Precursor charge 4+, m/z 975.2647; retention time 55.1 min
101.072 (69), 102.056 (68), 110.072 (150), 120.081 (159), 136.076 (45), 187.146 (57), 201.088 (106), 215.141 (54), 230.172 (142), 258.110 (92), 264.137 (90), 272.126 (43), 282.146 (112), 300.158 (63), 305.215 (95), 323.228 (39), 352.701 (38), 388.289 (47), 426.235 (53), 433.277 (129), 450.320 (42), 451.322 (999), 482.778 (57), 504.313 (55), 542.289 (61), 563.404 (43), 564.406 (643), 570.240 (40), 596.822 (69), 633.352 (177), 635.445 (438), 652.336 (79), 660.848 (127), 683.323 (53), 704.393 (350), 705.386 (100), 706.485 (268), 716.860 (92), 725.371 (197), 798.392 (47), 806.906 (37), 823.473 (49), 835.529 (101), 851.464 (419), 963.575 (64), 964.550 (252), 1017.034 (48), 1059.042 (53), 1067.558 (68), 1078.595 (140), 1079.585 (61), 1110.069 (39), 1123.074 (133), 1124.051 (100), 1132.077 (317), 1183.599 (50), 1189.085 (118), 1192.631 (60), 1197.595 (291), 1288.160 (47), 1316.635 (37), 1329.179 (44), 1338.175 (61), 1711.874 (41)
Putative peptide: [TMTpro]-QAEAFLNNQEYVLAHTEMPTTLEGAEAAIK[TMTpro]
Assignment confidence: very high
Other candidates: none
Modified residues: a TMTpro tag on the N-terminus and a TMTpro tag on K30
Elemental formula: C160[13C]14H275N39[15N]4O55S
Calculated mass: 3897.0115 Da
Precursor mass error: +4.7 ppm
Cleavages seen: 19 of 29
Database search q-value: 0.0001
Measured neutral mass: 3897.030 Da
Fragment ions: 451.322 is y1 | 564.406 is y2 | 635.445 is y3 | 706.485 is y4 | 835.529 is y5 | 963.575 is y7 | 433.277 is b1 | 504.313 is b2 | 633.352 is b3 | 704.393 is b4 | 851.464 is b5 | 964.550 is b6 | 1078.595 is b7 | 1192.631 is b8 | 1711.874 is b12 | 1017.034 is b15(2+) | 1067.558 is b16(2+) | 1132.077 is b17(2+) | 1197.595 is b18(2+) | 1059.042 is b16-NH3(2+) | 1123.074 is b17-H2O(2+) | 1189.085 is b18-NH3(2+) | 1338.175 is b21-H2O(2+) | 823.473 is a5 | 187.146 is int(TL-CO) | 201.088 is int(AE) | 215.141 is int(TL) | 258.110 is int(QE) | 272.126 is int(AEA) | 282.146 is int(PTT-H2O) | 300.158 is int(PTT) | 542.289 is int(PTTLE) | 101.072 is Q immonium | 102.056 is E immonium | 110.072 is H immonium | 120.081 is F immonium | 136.076 is Y immonium | 305.215 is tag ion

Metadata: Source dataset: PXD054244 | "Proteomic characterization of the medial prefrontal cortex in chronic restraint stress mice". The sample originates from Mus musculus. Conditions of this sample: material: medial prefrontal cortex. Digest: trypsin. Spectrometer: Orbitrap Fusion Lumos.